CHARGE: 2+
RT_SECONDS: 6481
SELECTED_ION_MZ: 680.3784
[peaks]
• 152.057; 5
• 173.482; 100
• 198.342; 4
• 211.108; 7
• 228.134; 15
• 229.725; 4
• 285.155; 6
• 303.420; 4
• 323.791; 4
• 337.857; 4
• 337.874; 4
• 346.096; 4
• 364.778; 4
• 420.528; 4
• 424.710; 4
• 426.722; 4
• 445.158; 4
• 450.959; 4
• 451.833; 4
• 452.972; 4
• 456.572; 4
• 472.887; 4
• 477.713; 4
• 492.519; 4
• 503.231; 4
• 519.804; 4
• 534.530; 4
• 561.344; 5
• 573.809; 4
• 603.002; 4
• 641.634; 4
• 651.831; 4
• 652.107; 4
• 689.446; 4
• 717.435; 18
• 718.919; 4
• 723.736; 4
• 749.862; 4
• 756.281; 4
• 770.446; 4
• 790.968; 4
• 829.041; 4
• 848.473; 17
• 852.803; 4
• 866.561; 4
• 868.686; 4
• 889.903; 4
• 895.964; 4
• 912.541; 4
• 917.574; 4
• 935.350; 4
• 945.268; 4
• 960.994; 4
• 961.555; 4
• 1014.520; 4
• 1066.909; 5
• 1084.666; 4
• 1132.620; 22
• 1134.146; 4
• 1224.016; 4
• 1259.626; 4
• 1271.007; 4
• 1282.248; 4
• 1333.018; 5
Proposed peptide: VQGNLMGVMAVLK
Confidence: confident
Chemical formula: C59H106N16O16S2
Calculated monoisotopic mass: 1358.7414 Da
Cleavages seen: 6 of 12
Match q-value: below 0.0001
Observed mass: 1358.742 Da
Residues whose order the peaks leave open: V1-Q2, G7-V8, M9-K13
Fragment assignments: 211.108 is b2-NH3+ | 228.134 is b2+ | 285.155 is b3+ | 561.344 is y5+ | 717.435 is y7+ | 848.473 is y8+ | 961.555 is y9+ | 1132.620 is y11+

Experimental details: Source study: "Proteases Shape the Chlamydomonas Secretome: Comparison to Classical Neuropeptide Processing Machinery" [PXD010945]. Sample origin: Chlamydomonas reinhardtii. Experimental condition: material: soluble secretome of mating gametes; extract: SDS-PAGE gel slice, tryptic digest. Digestion protease: trypsin. Fragment spectra were generated by HCD and measured on Orbitrap Fusion.